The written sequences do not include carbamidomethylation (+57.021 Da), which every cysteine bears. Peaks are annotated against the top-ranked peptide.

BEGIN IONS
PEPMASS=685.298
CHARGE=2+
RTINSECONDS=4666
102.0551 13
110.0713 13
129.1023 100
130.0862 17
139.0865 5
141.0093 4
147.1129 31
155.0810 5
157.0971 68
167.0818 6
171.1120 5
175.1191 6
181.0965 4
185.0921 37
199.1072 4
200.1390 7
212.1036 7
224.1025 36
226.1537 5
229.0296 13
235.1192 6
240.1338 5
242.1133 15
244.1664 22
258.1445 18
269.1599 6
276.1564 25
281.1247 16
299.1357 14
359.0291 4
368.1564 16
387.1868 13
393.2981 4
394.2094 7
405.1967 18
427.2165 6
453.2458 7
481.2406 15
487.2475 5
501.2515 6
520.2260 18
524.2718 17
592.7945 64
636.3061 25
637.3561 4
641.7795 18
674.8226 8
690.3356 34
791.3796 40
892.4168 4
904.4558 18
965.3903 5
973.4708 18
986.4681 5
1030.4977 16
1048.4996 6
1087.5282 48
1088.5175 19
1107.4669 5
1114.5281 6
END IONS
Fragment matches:
y1	147.1129
y2	276.1564
y3	405.1967
y4	520.2260
y6	690.3356
y7	791.3796
y8	904.4558
y12++	641.7795
b2	185.0921
b3	242.1133
b4	299.1357
b10	965.3903
y1-H2O	129.1023
y1-NH3	130.0862
y2-H2O	258.1445
y3-H2O	387.1868
y9-H3PO4	973.4708
y9-H3PO4++	487.2475
y10-H3PO4	1030.4977
y11-H3PO4	1087.5282
y12-H3PO4++	592.7945
b2-H2O	167.0818
b3-H2O	224.1025
b4-H2O	281.1247
b5-H3PO4	368.1564
b6-H3PO4	481.2406
a2	157.0971
precursor-H3PO4++	636.3061
internal PG	155.0810
internal GL	171.1120
internal PGG	212.1036
imm(E)	102.0551
Potential peptides:
1) SPGGS[+79.9663]ITGLDEEK, 0.99
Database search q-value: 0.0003
Protein match: AO13 ankyrin (unc-44, Q17343)
Organism: Caenorhabditis elegans
Observed mass: 1368.581 Da
Residues the ladder does not order: G8-L9

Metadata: The sample was sourced from Caenorhabditis elegans. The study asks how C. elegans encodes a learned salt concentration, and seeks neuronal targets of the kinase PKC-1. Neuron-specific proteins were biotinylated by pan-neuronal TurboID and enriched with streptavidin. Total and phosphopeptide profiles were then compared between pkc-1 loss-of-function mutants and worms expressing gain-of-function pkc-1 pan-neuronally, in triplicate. The sample: material: whole animals, neuronal proteins labelled by TurboID; genotype: pan-neuronal pkc-1(A160E) gain of function; pan-neuronal TurboID; time: young adult; extract: streptavidin-enriched proteins, phosphopeptides. Proteolysis: trypsin. Fragmentation: HCD; instrument: Q Exactive HF.